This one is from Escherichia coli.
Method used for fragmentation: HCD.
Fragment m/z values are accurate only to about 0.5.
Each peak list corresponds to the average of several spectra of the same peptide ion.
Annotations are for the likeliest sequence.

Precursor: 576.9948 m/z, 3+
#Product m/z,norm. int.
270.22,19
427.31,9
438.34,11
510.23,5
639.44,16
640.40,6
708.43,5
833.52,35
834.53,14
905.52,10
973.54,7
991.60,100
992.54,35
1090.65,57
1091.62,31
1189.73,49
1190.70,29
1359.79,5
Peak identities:
b5	427.31
y4	438.34
y6 or b7	639.44
y8	833.52
y8+i	834.53
y10-H2O	973.54
y10	991.60
y10+i	992.54
y11 or b12	1090.65
y12	1189.73
y12+i	1190.70
y14	1359.79
Likeliest peptide: LANAGIVVSAGHSNATL[+6.0201]K
Confidence: fairly high
Molecular formula: C68[13C]6H127N23O24; Intensity explained: 83%; Source protein: N-acetylglucosamine-6-phosphate deacetylase (nagA, P0AF18); Position in protein: 184-201